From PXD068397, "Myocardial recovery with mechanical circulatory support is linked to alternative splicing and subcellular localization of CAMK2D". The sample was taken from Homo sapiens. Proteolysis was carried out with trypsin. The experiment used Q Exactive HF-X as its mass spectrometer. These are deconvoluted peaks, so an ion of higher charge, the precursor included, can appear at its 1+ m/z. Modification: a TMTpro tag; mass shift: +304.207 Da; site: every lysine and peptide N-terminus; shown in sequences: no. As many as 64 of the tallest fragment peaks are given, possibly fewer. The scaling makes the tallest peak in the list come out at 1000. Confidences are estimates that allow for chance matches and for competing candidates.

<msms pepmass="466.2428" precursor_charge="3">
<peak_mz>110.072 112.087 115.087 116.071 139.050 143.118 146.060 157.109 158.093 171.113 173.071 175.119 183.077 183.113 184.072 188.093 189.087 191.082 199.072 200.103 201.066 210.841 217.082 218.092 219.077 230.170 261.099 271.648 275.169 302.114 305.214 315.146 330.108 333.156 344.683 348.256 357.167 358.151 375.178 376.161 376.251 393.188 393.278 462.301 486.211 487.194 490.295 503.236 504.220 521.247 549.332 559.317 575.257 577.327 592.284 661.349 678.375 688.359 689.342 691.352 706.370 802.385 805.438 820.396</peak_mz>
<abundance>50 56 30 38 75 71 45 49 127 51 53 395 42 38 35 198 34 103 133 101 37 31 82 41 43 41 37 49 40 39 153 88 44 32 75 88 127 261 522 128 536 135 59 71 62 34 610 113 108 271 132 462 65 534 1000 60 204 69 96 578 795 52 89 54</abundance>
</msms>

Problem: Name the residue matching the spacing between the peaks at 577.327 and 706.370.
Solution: The step is 129.043; glutamate (E) has residue mass 129.043 and matches it.

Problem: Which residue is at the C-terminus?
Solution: The residue is arginine (R).

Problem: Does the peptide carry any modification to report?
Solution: Yes, dioxidation on W8.

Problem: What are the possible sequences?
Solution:
- ANSEVAQW(+31.99)R, 0.90

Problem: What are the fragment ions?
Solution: y4 592.284; b4 706.370; b2 490.295; y5 691.352; b1 376.251; b3 577.327; y2-18 375.178; b3-18 559.317; y1 175.119; y3 521.247; a4 678.375; cleaved tag 305.214; y2 393.188; internal SE-18 199.072; a3 549.332; y2-17 376.161; y1-17 158.093; y3-18 503.236; y3-17 504.220; internal AQ 200.103; b4-17 689.342; b5 805.438; a1 348.256; internal SE 217.082; internal VA-28 143.118; a2 462.301; b4-18 688.359; y4-17 575.257; imm(R-17) 112.087; y6 820.396; y6-18 802.385; internal VA 171.113; y1-18 157.109; internal SE-28 189.087